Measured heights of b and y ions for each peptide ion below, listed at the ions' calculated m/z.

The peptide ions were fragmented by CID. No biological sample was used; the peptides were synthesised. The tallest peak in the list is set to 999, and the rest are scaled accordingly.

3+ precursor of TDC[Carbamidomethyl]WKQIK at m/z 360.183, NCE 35
147.113 22 y(1)
194.631 3 y(3)++
217.082 70 b(2)
258.679 17 y(4)++
260.197 14 y(2)
346.147 12 b(5)++
351.719 86 y(5)++
377.113 21 b(3)
388.255 22 y(3)
410.176 7 b(6)++
431.734 494 y(6)++
466.718 12 b(7)++
489.247 999 y(7)++
516.350 8 y(4)
563.192 4 b(4)
691.287 3 b(5)
702.430 10 y(5)
819.345 8 b(6)
862.460 1 y(6)

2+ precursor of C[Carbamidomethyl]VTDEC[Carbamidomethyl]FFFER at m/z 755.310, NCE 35
260.106 165 b(2)
304.162 81 y(2)
361.154 122 b(3)
373.187 7 y(5)++
451.230 490 y(3)
453.202 12 y(6)++
476.181 127 b(4)
517.724 35 y(7)++
598.298 361 y(4)
605.224 180 b(5)
625.761 166 y(9)++
675.295 105 y(10)++
745.367 520 y(5)
765.254 17 b(6)
905.397 435 y(6)
912.323 122 b(7)
1034.440 219 y(7)
1059.391 105 b(8)
1149.467 340 y(8)
1206.459 102 b(9)
1250.515 999 y(9)
1335.502 78 b(10)
1349.583 5 y(10)

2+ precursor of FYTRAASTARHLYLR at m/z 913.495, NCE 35
288.203 8 y(2)
311.139 9 b(2)
399.201 3 b(7)++
412.187 16 b(3)
451.266 28 y(3)
464.777 2 y(7)++
485.243 9 b(9)++
563.294 14 b(10)++
564.350 59 y(4)
568.288 94 b(4)
594.336 9 y(10)++
629.854 59 y(11)++
631.823 20 b(11)++
639.325 31 b(5)
688.365 42 b(12)++
701.409 273 y(5)
707.905 39 y(12)++
710.362 51 b(6)
758.429 23 y(13)++
769.897 174 b(13)++
797.394 47 b(7)
826.439 999 b(14)++
839.960 40 y(14)++
857.510 47 y(6)
898.442 175 b(8)
928.548 26 y(7)
969.479 66 b(9)
1029.595 18 y(8)
1116.627 13 y(9)
1125.580 112 b(10)
1187.664 25 y(10)
1258.702 92 y(11)
1262.639 13 b(11)
1375.723 19 b(12)
1538.786 8 b(13)
1651.870 61 b(14)

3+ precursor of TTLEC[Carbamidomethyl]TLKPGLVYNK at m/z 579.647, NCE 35
203.103 37 b(2)
261.156 3 y(2)
262.147 3 y(4)++
316.187 7 b(3)
347.200 8 y(6)++
395.727 107 y(7)++
424.219 13 y(3)
445.229 23 b(4)
459.774 38 y(8)++
474.247 30 b(8)++
516.316 57 y(9)++
522.773 41 b(9)++
523.287 41 y(4)
551.284 121 b(10)++
566.840 119 y(10)++
605.260 19 b(5)
607.826 12 b(11)++
636.372 10 y(5)
646.855 157 y(11)++
657.360 11 b(12)++
693.393 16 y(6)
706.308 21 b(6)
711.376 220 y(12)++
767.919 999 y(13)++
790.446 152 y(7)
795.913 32 b(14)++
818.442 62 y(14)++
819.392 87 b(7)
918.541 4 y(8)
947.487 30 b(8)
1031.625 5 y(9)
1044.539 5 b(9)
1101.561 1 b(10)
1214.645 1 b(11)

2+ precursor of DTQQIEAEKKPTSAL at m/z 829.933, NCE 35
290.171 20 y(3)
345.140 62 b(3)
391.219 11 y(4)
437.256 22 y(8)++
473.199 321 b(4)
488.271 513 y(5)
522.254 4 b(9)++
537.295 14 y(10)++
586.283 339 b(5)
586.301 339 b(10)++
593.838 29 y(11)++
616.366 440 y(6)
634.828 20 b(11)++
657.867 119 y(12)++
685.352 34 b(12)++
715.326 158 b(6)
721.896 123 y(13)++
728.868 58 b(13)++
744.461 706 y(7)
764.386 174 b(14)++
772.420 999 y(14)++
786.363 159 b(7)
873.504 284 y(8)
915.405 313 b(8)
944.541 557 y(9)
1043.500 36 b(9)
1073.584 932 y(10)
1171.595 639 b(10)
1186.668 380 y(11)
1268.648 11 b(11)
1314.726 67 y(12)
1369.696 9 b(12)
1442.785 8 y(13)
1456.728 1 b(13)
1543.833 1 y(14)

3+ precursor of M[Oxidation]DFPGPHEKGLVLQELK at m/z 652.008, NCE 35
259.153 9 y(4)++
260.197 34 y(2)
263.070 80 b(2)
365.229 12 y(6)++
389.239 16 y(3)
410.138 160 b(3)
450.282 19 y(8)++
464.187 22 b(8)++
514.329 37 y(9)++
517.298 36 y(4)
528.234 22 b(9)++
556.745 26 b(10)++
564.212 8 b(5)
578.850 89 y(10)++
613.287 73 b(11)++
630.382 175 y(5)
647.380 7 y(11)++
661.265 1 b(6)
662.821 19 b(12)++
695.906 42 y(12)++
719.363 15 b(13)++
724.417 34 y(13)++
729.451 100 y(6)
772.943 999 y(14)++
783.393 17 b(14)++
798.324 36 b(7)
842.535 31 y(7)
846.478 310 y(15)++
847.914 172 b(15)++
899.556 74 y(8)
903.991 50 y(16)++
927.367 18 b(8)
1027.651 10 y(9)
1112.483 1 b(10)
1156.694 19 y(10)
1225.567 2 b(11)
1324.635 1 b(12)

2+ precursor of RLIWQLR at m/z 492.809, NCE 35
175.119 506 y(1)
270.192 88 b(2)
285.182 42 b(4)++
288.203 81 y(2)
349.211 48 b(5)++
358.216 8 y(5)++
383.277 428 b(3)
405.753 19 b(6)++
414.758 7 y(6)++
416.262 80 y(3)
569.356 367 b(4)
602.341 406 y(4)
697.414 859 b(5)
715.425 759 y(5)
810.498 830 b(6)
828.509 999 y(6)

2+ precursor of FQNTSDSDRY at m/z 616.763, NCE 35
182.081 4 y(1)
276.134 414 b(2)
328.138 5 y(5)++
338.182 56 y(2)
371.654 1 y(6)++
390.177 79 b(3)
422.178 3 y(7)++
453.209 40 y(3)
479.199 7 y(8)++
491.225 83 b(4)
526.226 130 b(9)++
540.241 142 y(4)
543.228 55 y(9)++
578.257 37 b(5)
655.268 177 y(5)
693.284 60 b(6)
742.300 341 y(6)
780.316 7 b(7)
843.348 268 y(7)
895.343 27 b(8)
957.391 999 y(8)
1051.444 11 b(9)
1085.449 6 y(9)

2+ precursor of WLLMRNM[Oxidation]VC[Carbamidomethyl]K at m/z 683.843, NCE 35
300.171 178 b(2)
307.143 564 y(2)
334.149 10 y(5)++
406.212 290 y(3)
412.199 12 y(6)++
413.255 129 b(3)
481.241 58 b(7)++
534.262 464 y(8)++
544.295 81 b(4)
553.247 350 y(4)
590.804 282 y(9)++
610.790 252 b(9)++
667.290 615 y(5)
700.396 22 b(5)
814.439 99 b(6)
823.391 154 y(6)
954.432 135 y(7)
961.475 355 b(7)
1060.543 999 b(8)
1067.516 478 y(8)
1180.600 13 y(9)
1220.574 350 b(9)